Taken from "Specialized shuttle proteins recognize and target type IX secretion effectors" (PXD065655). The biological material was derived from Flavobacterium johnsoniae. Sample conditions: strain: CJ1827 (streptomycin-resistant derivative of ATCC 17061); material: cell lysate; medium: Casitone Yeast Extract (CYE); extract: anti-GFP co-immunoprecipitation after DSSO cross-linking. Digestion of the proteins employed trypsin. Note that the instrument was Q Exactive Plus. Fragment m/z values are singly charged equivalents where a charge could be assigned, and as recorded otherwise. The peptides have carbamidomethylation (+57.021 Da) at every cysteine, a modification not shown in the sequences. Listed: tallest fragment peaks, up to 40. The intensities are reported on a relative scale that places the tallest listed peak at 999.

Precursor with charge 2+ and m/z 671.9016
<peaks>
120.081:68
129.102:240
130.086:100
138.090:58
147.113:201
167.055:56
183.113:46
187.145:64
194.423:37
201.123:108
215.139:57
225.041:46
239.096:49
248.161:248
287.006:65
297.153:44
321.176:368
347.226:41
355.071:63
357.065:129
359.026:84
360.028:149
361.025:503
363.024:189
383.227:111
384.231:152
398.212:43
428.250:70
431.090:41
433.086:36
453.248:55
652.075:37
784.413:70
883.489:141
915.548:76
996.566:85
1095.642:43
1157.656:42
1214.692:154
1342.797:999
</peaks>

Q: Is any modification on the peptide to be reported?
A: None to report.

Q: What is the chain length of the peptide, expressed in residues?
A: 12 amino acid residues.

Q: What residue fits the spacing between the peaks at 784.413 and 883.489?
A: Observed difference: 99.076. Matching residue: valine (V). Residue mass: 99.068.

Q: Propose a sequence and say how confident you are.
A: KGEILNEVIVTK, 99%

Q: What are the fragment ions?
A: 147.113 (y1), 248.161 (y2), 347.226 (y3), 915.548 (y8), 1157.656 (y10), 1214.692 (y11), 428.250 (b4), 784.413 (b7), 883.489 (b8), 996.566 (b9), 1095.642 (b10), 129.102 (y1-H2O), 130.086 (y1-NH3), 297.153 (b3-H2O), 1342.797 (precursor)

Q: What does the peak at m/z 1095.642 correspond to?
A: The peak at m/z 1095.642 is b10: the first 10 residues (KGEILNEVIV), charge 1+.

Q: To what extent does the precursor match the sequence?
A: The expected m/z is 671.9007, making the error +1.4 ppm.

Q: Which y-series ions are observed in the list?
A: y1, y2, y3, y8, y10 and y11.